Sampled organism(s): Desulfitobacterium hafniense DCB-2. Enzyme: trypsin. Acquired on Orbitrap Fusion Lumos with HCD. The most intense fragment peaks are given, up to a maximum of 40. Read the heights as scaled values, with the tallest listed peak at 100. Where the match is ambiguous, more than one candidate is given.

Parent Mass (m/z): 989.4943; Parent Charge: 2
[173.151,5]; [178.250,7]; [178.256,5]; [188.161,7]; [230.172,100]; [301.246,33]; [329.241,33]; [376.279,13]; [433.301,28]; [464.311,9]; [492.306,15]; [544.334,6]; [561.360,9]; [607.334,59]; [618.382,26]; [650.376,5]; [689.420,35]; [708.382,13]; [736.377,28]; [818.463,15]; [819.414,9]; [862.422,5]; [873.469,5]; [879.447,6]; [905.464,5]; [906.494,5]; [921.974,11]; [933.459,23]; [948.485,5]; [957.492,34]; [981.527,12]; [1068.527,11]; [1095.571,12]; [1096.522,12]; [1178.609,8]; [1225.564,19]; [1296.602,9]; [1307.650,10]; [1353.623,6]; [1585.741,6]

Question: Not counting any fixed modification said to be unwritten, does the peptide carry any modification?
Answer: Yes. To report: a TMT 6/10/11-plex tag on the N-terminus, oxidation on M5 and a TMT 6/10/11-plex tag on K13.

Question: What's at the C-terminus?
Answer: Lysine [K].

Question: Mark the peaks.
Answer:
tag ion	230.172
a1	301.246
b1	329.241
y1	376.279
y2	433.301
a2	464.311
b2	492.306
y3-17	544.334
y3	561.360
b3	607.334
y4	618.382
y5	689.420
a4	708.382
b4	736.377
y6	818.463
b5-64	819.414
b6-64	933.459
prec-64^2+	957.492
y7	981.527
y8	1095.571
b7-64	1096.522
y9-64	1178.609
b8-64	1225.564
b9-64	1296.602
y10-64	1307.650
b10-64	1353.623
y12-64	1585.741

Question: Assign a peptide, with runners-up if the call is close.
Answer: (tmt)-VYDEM(ox)NYEAGQGK(tmt), 0.99